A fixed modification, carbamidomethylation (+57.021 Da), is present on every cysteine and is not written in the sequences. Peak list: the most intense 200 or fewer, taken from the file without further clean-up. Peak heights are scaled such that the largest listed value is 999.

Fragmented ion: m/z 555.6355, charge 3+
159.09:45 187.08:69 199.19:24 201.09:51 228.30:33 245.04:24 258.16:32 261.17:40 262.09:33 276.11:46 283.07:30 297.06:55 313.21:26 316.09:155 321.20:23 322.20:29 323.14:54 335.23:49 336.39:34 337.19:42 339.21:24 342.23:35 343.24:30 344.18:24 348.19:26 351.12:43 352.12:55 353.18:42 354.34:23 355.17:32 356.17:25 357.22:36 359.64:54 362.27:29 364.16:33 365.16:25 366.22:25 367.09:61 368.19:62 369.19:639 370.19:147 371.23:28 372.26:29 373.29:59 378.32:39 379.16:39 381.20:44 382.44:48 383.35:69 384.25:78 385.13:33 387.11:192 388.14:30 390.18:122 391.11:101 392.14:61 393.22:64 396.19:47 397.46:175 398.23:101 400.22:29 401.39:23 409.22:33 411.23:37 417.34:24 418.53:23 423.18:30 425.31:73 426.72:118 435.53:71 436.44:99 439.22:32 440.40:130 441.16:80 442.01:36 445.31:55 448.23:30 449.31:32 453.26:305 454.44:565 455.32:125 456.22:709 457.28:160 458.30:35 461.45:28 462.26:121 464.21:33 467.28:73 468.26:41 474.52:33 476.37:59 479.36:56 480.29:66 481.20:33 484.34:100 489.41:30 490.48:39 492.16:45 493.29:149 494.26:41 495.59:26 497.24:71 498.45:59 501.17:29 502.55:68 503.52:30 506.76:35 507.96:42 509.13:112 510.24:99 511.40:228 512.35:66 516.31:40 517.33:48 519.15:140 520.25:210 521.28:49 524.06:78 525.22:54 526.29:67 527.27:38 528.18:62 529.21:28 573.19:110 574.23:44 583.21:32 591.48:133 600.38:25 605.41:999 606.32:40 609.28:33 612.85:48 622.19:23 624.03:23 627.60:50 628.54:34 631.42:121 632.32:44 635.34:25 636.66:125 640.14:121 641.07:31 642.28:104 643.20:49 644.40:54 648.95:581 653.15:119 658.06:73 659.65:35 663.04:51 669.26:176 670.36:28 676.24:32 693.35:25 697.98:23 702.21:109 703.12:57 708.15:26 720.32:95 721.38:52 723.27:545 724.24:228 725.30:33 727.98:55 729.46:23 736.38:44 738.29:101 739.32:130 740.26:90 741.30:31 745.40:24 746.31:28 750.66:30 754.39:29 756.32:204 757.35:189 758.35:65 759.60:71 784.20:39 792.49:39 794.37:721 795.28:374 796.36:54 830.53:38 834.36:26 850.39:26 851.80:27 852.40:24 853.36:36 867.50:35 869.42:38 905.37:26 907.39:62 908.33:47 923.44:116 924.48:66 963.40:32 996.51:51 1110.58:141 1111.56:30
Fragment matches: y3 (369.19), y4 (456.22), y6 (669.26), b5 (453.26), b8 (754.39), b9 (867.50), b10 (996.51), b11 (1110.58), b12++ (605.41), b13++ (648.95), y3 isotope (370.19), y4 isotope (457.28), y6 isotope (670.36), b11 isotope (1111.56)
Best hit: PAQGVVTTLENVSPPR 75%

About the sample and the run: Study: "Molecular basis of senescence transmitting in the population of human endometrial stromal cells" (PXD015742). The sample comes from Homo sapiens. The sample: strain: endometrial stromal cells from menstrual blood; material: conditioned medium (secretome); treatment: untreated (young control); medium: serum-free DMEM/F12, 16 h conditioning. Digestion was done with trypsin. The mass spectrometer was LTQ Orbitrap Velos. MS2 resolution: low (0.5 m/z tolerance).